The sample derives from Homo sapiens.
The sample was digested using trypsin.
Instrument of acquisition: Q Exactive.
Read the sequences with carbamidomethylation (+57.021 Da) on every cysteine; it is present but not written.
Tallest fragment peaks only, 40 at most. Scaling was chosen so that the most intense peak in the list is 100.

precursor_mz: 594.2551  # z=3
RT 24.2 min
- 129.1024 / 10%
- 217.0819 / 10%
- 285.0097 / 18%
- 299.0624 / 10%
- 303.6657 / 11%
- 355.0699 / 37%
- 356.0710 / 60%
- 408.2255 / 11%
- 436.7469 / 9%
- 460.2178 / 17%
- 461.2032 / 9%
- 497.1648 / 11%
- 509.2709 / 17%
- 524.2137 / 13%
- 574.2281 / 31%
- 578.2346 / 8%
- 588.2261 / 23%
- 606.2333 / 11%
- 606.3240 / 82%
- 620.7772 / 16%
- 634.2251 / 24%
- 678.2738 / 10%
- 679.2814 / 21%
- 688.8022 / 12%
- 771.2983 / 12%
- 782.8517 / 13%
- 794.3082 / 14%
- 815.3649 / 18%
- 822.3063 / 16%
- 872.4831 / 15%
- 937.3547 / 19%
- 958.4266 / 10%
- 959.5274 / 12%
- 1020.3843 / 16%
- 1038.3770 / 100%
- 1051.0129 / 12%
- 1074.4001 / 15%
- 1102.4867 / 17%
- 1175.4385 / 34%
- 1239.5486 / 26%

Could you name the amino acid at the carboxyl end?
K (lysine).

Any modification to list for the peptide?
Yes. Modification entry: deamidation on Q8.

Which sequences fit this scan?
TDTSHHDQ(+0.98)DHPTFNK [0.95]

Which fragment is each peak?
y3 +FNK at 408.2255 | y4 +T at 509.2709 | y5 +P at 606.3240 | y5(2+) at 303.6657 | y9 at 1102.4867 | y10 +H at 1239.5486 | y11(2+) +H at 688.8022 | y13(2+) +TS at 782.8517 | b2 +TD at 217.0819 | b6 at 679.2814 | b7 +D at 794.3082 | b9 +Q(+0.98)D at 1038.3770 | b10 +H at 1175.4385 | b10(2+) at 588.2261 | y1-18 at 129.1024 | b5-18 at 524.2137 | b9-18 at 1020.3843 | b12-18(2+) at 678.2738 | internal-PTFN at 460.2178 | internal-HDQ(+0.98)D at 497.1648

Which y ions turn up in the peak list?
y3, y4, y5, y9, y10, y11 and y13.

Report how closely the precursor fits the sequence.
Theoretical m/z = 594.2556, thus error = -0.8 ppm.

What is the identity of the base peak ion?
m/z 1038.3770: b9, the first 9 residues (TDTSHHDQD), charge 1+.

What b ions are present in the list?
b2, b6, b7, b9 and b10.